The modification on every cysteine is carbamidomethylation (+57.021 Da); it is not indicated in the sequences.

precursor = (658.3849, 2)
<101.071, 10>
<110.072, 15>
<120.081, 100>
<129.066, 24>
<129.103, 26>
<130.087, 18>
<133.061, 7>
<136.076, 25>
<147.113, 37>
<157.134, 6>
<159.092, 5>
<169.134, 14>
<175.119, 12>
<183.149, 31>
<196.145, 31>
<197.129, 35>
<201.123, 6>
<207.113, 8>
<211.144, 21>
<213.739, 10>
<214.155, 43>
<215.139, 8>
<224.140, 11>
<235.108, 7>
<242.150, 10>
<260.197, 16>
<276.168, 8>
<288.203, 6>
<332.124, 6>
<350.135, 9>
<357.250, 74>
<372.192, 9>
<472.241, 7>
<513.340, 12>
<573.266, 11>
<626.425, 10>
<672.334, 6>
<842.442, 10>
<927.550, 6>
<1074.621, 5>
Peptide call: QIFSDVLGVPLK
P(correct): 0.99
Next best: none
Monoisotopic mass: 1314.7547 Da
Precursor mass error: +0.4 ppm
Precursor neutral mass: 1314.755 Da
Peak assignments:
m/z 101.07: a1+
m/z 120.08: imm F
m/z 129.10: y1-H2O+
m/z 130.09: y1-NH3+
m/z 147.11: y1+
m/z 169.13: VP-CO internal
m/z 183.15: PL-CO internal
m/z 197.13: VP internal
m/z 207.11: FS-CO internal
m/z 211.14: PL internal
m/z 214.16: a2+
m/z 224.14: b2-H2O+
m/z 235.11: FS internal
m/z 242.15: b2+
m/z 260.20: y2+
m/z 332.12: FSD-H2O internal
m/z 350.14: FSD internal
m/z 357.25: y3+
m/z 372.19: b3-NH3+
m/z 513.34: y5+
m/z 573.27: b5-H2O+
m/z 626.43: y6+
m/z 672.33: b6-H2O+
m/z 842.44: b8-H2O+
m/z 927.55: y9+
m/z 1074.62: y10+

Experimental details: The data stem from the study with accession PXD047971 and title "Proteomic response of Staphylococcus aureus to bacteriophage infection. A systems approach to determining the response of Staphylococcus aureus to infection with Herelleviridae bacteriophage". Material from Staphylococcus aureus was analysed. The sample: strain: SA191REV (sequence type 239); material: cells; medium: LB. Digestion: trypsin. Instrument: Q Exactive HF.